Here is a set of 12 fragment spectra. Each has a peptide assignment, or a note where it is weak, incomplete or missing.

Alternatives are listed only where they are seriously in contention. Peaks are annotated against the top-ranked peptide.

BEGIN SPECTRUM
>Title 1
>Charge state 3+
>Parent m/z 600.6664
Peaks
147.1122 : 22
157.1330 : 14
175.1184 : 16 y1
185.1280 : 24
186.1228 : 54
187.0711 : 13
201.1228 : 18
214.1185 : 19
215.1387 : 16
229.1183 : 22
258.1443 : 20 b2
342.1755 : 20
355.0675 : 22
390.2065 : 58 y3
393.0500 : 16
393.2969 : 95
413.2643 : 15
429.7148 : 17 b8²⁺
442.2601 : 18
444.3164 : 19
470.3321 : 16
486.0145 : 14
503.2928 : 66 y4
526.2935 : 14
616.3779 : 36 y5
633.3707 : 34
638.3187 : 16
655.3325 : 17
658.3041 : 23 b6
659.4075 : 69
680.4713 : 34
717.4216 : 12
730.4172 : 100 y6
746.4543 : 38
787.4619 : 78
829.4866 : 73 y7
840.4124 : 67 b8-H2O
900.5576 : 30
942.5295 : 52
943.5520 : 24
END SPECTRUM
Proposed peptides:
1) TK[Formyl]GVDEVTIVNILTNR, probability 0.80
2) [Formyl]-TKGVDEVTIVNILTNR, probability 0.05
3) another sequence or form, probability 0.15
The fragments leave the site open.
Species: Homo sapiens
Measured neutral mass: 1798.977 Da

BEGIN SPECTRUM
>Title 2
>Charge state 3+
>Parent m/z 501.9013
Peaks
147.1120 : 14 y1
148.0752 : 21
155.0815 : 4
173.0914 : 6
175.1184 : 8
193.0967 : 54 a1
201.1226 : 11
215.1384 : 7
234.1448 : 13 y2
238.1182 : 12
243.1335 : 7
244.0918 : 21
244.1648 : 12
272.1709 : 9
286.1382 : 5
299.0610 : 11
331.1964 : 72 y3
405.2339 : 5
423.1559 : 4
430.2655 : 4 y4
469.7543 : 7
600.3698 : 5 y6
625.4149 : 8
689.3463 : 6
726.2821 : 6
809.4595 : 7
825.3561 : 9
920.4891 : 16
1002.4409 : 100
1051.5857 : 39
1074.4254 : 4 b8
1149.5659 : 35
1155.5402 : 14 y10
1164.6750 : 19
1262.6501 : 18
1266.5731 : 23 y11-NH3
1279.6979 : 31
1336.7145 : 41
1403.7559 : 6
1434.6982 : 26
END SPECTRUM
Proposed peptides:
1) [Carbamidomethyl]-YQC[Carbamidomethyl]HEEGLVPSK, probability 0.70
2) another sequence or form, probability 0.30
Measured neutral mass: 1502.682 Da

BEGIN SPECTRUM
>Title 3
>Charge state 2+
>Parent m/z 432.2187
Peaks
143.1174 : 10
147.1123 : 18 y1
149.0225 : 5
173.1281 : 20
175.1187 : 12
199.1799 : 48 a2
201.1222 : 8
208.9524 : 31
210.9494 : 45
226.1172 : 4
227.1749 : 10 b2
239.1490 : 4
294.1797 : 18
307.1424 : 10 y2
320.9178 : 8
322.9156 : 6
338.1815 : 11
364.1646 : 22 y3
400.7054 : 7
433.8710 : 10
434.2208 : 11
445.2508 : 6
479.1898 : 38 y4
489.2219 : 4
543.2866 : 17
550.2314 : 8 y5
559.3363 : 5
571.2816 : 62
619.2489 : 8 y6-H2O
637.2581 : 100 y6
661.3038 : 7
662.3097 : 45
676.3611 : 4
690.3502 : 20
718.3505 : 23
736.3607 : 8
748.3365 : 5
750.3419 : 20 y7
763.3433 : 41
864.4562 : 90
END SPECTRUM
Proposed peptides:
1) IISAN[Deamidated]GC[Carbamidomethyl]K, probability 0.99
PTMs: deamidation on N5 and carbamidomethylation on C7
Elemental formula: C35H62N10O13S
Precursor mass error: +1.1 ppm
Species: Homo sapiens
Measured neutral mass: 862.423 Da

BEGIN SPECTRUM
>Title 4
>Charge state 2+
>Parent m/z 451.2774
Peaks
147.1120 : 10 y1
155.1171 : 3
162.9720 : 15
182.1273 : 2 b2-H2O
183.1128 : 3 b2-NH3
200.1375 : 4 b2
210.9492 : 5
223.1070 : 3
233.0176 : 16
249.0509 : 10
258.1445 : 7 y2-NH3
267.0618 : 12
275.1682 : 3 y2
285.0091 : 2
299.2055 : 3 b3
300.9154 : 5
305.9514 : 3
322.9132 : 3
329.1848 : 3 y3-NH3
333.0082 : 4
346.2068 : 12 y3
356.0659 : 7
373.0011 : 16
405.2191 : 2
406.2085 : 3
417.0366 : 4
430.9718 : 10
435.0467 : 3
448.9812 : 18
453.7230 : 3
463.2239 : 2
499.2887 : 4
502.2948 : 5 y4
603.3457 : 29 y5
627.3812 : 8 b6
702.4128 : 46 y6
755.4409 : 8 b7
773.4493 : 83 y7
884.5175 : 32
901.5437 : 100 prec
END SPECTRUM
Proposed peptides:
1) KAVTK[Formyl]AQK, probability 0.90
PTMs: formylation on K5
Elemental formula: C39H72N12O12
Precursor mass error: +1.1 ppm
Measured neutral mass: 900.540 Da

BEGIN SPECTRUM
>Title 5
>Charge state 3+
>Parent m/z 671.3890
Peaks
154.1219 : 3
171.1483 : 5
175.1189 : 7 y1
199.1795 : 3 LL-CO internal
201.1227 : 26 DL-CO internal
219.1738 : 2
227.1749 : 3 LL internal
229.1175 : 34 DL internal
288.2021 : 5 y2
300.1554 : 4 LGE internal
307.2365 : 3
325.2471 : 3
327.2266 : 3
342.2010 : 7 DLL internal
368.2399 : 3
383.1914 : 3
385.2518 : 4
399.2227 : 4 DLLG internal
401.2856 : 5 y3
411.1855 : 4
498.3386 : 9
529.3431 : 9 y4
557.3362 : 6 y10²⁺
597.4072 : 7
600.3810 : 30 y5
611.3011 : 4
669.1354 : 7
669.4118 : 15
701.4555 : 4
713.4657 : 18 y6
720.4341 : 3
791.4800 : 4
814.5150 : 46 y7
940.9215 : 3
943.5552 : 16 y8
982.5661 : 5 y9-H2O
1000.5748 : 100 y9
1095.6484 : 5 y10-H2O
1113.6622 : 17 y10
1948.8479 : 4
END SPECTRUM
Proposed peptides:
1) LQNASRDLLGETLAQLIR picked at isotope +1, probability 0.85
2) another sequence or form, probability 0.15
PTMs: none
Elemental formula: C86H151N27O28
Species: Homo sapiens
Measured neutral mass: 2011.145 Da (M+1 peak)

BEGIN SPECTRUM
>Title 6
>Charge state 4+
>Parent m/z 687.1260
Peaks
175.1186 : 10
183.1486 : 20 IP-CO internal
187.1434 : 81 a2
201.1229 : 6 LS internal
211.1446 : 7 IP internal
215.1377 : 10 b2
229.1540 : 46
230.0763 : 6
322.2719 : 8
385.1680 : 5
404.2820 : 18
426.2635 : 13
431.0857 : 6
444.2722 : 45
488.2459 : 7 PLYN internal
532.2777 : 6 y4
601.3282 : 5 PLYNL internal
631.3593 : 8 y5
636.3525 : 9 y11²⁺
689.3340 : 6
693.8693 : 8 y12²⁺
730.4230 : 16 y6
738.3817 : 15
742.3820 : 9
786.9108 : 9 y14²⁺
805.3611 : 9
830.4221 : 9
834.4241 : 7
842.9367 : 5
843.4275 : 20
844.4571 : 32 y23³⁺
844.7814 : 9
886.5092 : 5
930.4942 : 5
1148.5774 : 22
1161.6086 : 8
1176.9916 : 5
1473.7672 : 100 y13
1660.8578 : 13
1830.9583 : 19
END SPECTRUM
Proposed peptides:
1) TIPLYNLTGLSVSN[Deamidated]GKDQLVVFHTK, probability 0.90
PTMs: deamidation on N14
Elemental formula: C125H201N31O38
Precursor mass error: +0.0 ppm
Species: Homo sapiens
Measured neutral mass: 2744.475 Da

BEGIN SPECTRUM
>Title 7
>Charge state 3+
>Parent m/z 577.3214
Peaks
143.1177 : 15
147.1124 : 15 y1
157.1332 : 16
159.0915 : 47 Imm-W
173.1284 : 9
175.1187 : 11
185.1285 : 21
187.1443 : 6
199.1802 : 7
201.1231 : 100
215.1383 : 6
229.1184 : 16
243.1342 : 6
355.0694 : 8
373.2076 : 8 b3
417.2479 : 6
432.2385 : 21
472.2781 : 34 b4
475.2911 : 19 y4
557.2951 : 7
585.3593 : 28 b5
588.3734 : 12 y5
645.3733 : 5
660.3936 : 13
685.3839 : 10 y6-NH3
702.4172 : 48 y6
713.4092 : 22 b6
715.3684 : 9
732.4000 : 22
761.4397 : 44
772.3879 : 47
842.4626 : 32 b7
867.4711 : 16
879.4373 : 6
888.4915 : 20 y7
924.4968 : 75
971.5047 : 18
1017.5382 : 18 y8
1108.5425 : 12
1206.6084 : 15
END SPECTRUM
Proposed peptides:
1) TK[Methyl]EVIQEWNLTNIK, probability 0.75
2) TKE[Methyl]VIQEWNLTNIK, probability 0.15
The fragments leave the site open.
Species: Homo sapiens
Measured neutral mass: 1728.942 Da

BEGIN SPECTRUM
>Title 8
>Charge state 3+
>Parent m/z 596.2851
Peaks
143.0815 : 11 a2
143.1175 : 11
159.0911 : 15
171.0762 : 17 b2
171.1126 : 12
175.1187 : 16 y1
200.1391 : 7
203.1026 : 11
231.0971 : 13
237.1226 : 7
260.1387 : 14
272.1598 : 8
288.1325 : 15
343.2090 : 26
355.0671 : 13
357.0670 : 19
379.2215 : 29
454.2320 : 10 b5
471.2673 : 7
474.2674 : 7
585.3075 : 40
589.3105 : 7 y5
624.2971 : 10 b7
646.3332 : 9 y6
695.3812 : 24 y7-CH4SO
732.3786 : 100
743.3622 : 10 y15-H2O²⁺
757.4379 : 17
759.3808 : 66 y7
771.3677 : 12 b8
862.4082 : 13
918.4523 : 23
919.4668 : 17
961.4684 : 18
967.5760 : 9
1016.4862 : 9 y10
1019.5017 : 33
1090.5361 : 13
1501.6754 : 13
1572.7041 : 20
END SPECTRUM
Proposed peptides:
1) GP[Oxidation]P[Oxidation]GLP[Oxidation]GFP[Oxidation]GSP[Oxidation]GPM[Oxidation]GIR, probability 0.30
2) GP[Oxidation]P[Oxidation]GLP[Oxidation]GFP[Oxidation]GSP[Oxidation]GP[Oxidation]MGIR, probability 0.10
3) another sequence or form, probability 0.60
The fragments leave the site open.
Measured neutral mass: 1785.833 Da

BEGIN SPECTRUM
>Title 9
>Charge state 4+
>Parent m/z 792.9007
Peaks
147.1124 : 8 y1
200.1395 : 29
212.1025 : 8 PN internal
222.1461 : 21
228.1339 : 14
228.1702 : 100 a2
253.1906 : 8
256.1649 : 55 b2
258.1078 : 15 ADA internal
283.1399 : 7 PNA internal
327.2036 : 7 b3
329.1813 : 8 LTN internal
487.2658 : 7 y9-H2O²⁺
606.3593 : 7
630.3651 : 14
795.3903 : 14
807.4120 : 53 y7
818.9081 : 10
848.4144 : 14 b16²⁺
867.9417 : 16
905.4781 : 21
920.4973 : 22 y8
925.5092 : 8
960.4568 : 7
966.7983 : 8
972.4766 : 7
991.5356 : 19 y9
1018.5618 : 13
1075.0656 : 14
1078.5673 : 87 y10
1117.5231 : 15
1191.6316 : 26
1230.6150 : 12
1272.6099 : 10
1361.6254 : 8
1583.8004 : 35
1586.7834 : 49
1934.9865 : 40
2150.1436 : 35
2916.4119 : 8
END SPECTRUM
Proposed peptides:
1) K[Formyl]VADALTNAVAHVDDM[Oxidation]PNALSALSDLHAHK, probability 0.40
2) another sequence or form, probability 0.60
Measured neutral mass: 3167.574 Da

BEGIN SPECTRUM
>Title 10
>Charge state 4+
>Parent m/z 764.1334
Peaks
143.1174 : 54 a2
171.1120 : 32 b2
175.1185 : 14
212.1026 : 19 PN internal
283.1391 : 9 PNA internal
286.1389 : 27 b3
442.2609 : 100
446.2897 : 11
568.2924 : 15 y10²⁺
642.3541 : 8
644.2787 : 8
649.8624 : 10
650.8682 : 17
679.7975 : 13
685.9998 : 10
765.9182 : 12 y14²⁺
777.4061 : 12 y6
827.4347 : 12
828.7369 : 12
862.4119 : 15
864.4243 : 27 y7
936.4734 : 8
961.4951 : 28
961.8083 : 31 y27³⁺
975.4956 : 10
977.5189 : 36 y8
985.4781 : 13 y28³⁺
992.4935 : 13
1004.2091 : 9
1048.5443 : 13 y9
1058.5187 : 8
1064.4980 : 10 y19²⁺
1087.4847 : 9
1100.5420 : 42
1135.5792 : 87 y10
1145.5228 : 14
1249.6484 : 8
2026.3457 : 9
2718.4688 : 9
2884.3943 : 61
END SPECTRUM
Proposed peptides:
1) VADALTNAVAHVDDMPNALSALSDLHAH[Carbamidomethyl]K, probability 0.20
2) VADALTNAVAHVDDMPNALSALSDLH[Carbamidomethyl]AHK, probability 0.20
3) another sequence or form, probability 0.60
The fragments leave the site open.
Measured neutral mass: 3052.504 Da

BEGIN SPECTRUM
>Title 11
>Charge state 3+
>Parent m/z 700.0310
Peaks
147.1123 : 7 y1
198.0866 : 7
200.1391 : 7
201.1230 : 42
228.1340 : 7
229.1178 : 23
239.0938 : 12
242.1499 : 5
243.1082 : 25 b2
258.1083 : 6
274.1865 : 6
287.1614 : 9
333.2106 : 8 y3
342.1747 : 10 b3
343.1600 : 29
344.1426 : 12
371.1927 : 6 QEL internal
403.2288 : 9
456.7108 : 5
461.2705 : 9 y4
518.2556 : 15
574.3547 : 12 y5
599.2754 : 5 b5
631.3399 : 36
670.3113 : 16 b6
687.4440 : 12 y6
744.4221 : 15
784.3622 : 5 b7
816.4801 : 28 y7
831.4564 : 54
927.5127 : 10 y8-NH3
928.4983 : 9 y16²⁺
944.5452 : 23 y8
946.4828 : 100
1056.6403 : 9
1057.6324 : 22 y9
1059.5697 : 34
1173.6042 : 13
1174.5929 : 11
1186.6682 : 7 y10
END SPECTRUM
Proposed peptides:
1) [Carbamidomethyl]-GQVEQANQELQELIQSVK, probability 0.70
2) another sequence or form, probability 0.30
Measured neutral mass: 2097.071 Da

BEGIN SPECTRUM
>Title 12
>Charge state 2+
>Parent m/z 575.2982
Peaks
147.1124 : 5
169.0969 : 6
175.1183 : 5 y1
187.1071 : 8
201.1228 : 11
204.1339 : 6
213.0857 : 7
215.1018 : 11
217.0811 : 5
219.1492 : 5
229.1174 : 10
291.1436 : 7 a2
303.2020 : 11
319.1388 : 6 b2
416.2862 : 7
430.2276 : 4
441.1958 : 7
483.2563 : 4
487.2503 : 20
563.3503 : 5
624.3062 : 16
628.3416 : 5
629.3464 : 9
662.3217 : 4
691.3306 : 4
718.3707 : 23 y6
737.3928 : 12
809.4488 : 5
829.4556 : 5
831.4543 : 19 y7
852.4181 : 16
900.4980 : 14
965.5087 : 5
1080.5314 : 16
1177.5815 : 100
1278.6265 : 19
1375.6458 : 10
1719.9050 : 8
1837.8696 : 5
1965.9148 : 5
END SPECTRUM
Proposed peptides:
1) [Carbamidomethyl]-NFITAEELR, probability 0.35
2) another sequence or form, probability 0.65
Measured neutral mass: 1148.582 Da

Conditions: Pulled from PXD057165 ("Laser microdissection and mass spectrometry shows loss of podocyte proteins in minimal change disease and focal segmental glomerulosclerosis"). Organism: Homo sapiens. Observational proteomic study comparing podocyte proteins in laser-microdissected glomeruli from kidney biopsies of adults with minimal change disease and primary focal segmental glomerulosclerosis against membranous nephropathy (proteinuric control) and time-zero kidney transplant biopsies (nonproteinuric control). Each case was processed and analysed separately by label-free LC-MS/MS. FFPE kidney sections on PEN slides, deparaffinized; glomeruli laser-microdissected; proteins extracted by heating at 98°C in Tris/zwittergent, reduced with TCEP, alkylated with iodoacetamide, digested with trypsin/LysC; label-free LC-MS/MS on Q Exactive. Proteins were subjected to digestion with trypsin. The spectra were recorded on Q Exactive.